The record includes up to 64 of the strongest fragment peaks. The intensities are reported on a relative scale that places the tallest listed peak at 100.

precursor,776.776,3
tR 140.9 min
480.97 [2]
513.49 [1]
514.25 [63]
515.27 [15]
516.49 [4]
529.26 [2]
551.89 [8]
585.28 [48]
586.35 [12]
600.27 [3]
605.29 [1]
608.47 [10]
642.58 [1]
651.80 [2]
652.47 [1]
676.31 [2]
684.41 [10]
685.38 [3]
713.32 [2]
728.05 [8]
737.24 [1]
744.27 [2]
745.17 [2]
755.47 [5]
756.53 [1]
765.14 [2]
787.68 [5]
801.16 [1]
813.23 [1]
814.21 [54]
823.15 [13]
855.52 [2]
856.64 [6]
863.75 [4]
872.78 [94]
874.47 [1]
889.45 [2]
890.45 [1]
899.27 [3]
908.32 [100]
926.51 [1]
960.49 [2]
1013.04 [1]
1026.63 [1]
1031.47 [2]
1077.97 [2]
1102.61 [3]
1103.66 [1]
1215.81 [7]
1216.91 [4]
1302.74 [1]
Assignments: 514.25 [y4], 585.28 [y5], 684.41 [y6], 755.47 [y7], 856.64 [y8], 889.45 [b7], 1031.47 [b9], 1102.61 [b10], 1215.81 [b11], 608.47 [b11++], 1302.74 [b12], 787.68 [b14++], 823.15 [b15++], 872.78 [b16++], 908.32 [b17++], 728.05 [b13-H2O++], 814.21 [b15-H2O++], 551.89 [b10++ or y17+++], 515.27 [y4 13C], 586.35 [y5 13C], 685.38 [y6 13C], 756.53 [y7 13C], 890.45 [b7 13C], 1103.66 [b10 13C], 1216.91 [b11 13C]
Candidates:
* [+229.1629]-DFLAGGVAAAISK[+42.0106]TAVAPIER, probability 99%
Mods: a TMT 6/10/11-plex tag on the N-terminus and acetylation on K13
Monoisotopic mass: 2327.3052 Da
Bonds covered: 10 of 20
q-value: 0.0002
Protein match: ADP/ATP translocase 2 (SLC25A5, P05141)
Measured neutral mass: 2327.306 Da
Stretches of unproven order: D1-V7, P18-R21

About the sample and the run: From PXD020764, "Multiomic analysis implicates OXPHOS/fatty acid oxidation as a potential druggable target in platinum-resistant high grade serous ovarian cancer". The sample comes from Homo sapiens. Paired high grade serous ovarian cancer cell lines taken from three patients before and after acquiring platinum resistance were treated with carboplatin (8 and 24 hours) or vehicle, in biological triplicate, and profiled by multiomics to find pathways linked to resistance. These runs are the acetylome of the cell lines, multiplexed as six TMT-10plex groups, each with a pooled bridge channel. Sample details: material: cells; health: high grade serous ovarian cancer; extract: acetyl-lysine peptide enrichment (acetylome); multiplexed conditions: cell line pairs (platinum-sensitive and resistant), carboplatin 8 h, 24 h or vehicle, plus bridge channel. Protease: trypsin. Instrument = Orbitrap Fusion; fragmentation = CID. The fragment scans are low resolution (about ±0.5 m/z).